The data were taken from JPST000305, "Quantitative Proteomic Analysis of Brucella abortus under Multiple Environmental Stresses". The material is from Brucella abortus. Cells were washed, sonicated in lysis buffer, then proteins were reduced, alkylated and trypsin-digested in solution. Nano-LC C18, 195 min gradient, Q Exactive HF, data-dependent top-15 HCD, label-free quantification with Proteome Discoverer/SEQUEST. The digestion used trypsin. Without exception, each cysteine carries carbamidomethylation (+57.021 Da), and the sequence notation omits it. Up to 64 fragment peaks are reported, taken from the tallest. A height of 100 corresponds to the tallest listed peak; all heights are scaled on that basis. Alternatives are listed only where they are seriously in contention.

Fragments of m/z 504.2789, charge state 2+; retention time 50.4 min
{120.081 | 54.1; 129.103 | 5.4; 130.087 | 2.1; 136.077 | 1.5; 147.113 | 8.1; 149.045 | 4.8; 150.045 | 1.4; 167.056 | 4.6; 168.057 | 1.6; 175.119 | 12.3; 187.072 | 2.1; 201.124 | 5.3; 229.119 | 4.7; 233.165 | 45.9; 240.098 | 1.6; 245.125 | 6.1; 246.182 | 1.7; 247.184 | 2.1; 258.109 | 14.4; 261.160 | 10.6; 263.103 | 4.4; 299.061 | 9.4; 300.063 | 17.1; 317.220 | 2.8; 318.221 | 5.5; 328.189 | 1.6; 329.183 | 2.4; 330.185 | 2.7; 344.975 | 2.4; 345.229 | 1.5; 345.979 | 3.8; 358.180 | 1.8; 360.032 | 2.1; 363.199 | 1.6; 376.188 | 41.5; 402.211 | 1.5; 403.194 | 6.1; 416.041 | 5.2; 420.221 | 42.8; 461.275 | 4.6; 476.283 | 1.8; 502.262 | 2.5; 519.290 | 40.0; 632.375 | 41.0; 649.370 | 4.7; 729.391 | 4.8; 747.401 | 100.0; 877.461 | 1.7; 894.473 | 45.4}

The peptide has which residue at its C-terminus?
R (arginine).

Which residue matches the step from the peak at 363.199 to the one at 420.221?
That is a gap of 57.022, so it matches glycine (G) (residue mass 57.021).

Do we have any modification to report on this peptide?
No, nothing to report.

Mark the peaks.
175.119	y1 +R
363.199	y3 +TS
420.221	y4 +G
519.290	y5 +V
632.375	y6 +L
747.401	y7 +D
894.473	y8 +F
261.160	b2 +IF
376.188	b3 +D
245.125	y2-NH3
402.211	y4-H2O
403.194	y4-NH3
502.262	y5-NH3
729.391	y7-H2O
358.180	b3-H2O
233.165	a2
201.124	int DL-CO
229.119	int DL
263.103	int FD
328.189	int DLV
120.081	F immonium

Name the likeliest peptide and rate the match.
IFDLVGTSR, near certain

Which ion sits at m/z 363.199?
m/z: 363.199 | Ion: y3 | Description: the last 3 residues (TSR), charge 1+

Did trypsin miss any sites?
Zero missed sites.